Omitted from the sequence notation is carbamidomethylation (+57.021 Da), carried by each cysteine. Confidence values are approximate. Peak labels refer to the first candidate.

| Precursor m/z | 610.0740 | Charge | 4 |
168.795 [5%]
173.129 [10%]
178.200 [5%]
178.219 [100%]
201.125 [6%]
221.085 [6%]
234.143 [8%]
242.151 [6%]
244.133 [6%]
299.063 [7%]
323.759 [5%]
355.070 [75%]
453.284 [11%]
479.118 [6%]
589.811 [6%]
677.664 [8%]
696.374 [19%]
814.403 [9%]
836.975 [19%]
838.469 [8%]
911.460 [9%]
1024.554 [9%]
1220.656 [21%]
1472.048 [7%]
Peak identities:
234.14 → y2 +SK
696.37 → y6
911.46 → y8 +SQ
1024.55 → y9 +I
1220.66 → y11 +PV
836.98 → y14^2+ +PLK[GG]
453.28 → int PLK[GG]
Interpretation: ASDGSFSLPLK[GG]PVISQPIHDSK
Estimated confidence: 90%
Chemical formula: C108H173N29O35
Calculated monoisotopic mass: 2436.2649 Da
Precursor error: +0.8 ppm
Share of listed intensity explained: 26%
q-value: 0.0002
Protein: Nuclear factor NF-kappa-B p100 subunit (NFKB2, Q00653)
Residues: 200-221
Species: Homo sapiens

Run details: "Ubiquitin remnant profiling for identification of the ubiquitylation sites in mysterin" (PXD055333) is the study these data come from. Organism of origin: Homo sapiens. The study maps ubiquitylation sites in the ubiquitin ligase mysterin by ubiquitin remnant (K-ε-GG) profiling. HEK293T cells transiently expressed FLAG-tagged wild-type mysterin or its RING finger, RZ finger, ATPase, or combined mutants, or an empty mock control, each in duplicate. Conditions of this sample: strain: HEK293T; material: cells; extract: K-ε-GG ubiquitin remnant peptide enrichment. Cleavage enzyme: trypsin. Recorded with HCD fragmentation (instrument: Orbitrap Fusion Lumos).